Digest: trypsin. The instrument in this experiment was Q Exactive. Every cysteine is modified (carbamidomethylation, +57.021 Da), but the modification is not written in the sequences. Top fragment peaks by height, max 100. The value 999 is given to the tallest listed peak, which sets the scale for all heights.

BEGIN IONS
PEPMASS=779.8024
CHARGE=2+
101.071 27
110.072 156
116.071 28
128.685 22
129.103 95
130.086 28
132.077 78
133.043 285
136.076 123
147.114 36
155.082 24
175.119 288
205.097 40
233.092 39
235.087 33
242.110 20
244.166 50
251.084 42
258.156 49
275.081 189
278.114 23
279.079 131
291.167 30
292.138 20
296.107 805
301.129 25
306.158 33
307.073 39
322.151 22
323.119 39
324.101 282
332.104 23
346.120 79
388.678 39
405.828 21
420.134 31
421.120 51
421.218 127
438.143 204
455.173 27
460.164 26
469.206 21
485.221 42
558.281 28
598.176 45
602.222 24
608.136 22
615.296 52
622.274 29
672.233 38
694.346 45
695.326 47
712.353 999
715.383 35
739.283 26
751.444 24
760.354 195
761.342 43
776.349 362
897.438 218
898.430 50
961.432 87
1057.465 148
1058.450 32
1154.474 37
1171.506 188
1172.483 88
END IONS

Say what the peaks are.
175.12 y1, 322.15 y2, 485.22 y3, 622.27 y4, 776.35 y6, 388.68 y6++, 961.43 y8, 324.10 b2, 438.14 b3, 598.18 b4, 258.16 y2-CH4SO, 421.22 y3-CH4SO, 558.28 y4-CH4SO, 615.30 y5-CH4SO, 712.35 y6-CH4SO, 1057.47 y9-CH4SO, 1171.51 y10-CH4SO, 420.13 b3-H2O, 421.12 b3-NH3, 133.04 a1, 296.11 a2, 155.08 internal-PG, 275.08 internal-NC, 278.11 internal-YN, 292.14 internal-PGH, 301.13 internal-HY, 332.10 internal-NCG, 346.12 internal-CGQ, 101.07 immonium Q, 110.07 immonium H, 136.08 immonium Y

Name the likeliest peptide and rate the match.
CYNCGQPGHYM(ox)R (confidence 99%)

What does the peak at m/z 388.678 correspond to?
The annotation at m/z 388.678 is y6++, which stands for the last 6 residues (PGHYMR), charge 2+.